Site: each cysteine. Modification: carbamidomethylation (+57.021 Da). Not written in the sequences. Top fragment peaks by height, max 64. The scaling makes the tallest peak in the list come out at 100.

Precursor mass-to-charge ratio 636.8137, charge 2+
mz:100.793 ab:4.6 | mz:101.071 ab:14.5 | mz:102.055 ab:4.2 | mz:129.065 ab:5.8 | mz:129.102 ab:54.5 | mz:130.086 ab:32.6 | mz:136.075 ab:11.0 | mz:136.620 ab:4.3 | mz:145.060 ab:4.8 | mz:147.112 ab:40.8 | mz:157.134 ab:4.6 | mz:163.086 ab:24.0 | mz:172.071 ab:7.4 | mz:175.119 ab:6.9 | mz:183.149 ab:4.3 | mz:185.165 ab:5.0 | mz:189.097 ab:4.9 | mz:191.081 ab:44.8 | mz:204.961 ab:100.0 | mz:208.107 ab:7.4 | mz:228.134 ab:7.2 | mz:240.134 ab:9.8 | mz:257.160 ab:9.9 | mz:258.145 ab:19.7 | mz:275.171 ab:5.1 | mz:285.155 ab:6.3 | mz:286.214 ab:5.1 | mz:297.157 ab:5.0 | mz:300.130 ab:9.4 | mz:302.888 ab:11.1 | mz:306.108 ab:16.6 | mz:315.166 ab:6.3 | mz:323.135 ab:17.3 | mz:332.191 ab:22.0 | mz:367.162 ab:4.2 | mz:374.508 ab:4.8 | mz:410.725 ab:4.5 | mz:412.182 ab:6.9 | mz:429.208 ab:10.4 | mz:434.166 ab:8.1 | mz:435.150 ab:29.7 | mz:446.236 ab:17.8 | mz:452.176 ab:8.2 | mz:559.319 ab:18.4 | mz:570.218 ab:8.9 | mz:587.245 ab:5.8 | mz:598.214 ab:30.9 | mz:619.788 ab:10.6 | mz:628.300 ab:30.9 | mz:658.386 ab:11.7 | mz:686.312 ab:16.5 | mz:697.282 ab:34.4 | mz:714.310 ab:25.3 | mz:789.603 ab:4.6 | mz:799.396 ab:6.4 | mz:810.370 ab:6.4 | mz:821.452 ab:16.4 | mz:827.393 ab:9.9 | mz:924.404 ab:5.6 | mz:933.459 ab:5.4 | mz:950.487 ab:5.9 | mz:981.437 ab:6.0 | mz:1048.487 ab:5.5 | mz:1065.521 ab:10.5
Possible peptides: no reliable match

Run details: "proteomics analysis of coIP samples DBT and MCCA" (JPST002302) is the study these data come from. The sample was sourced from Mus musculus. Sample conditions: genotype: wild type; treatment: IgG control pull-down. For digestion, trypsin was used. Acquisition: HCD on Q Exactive.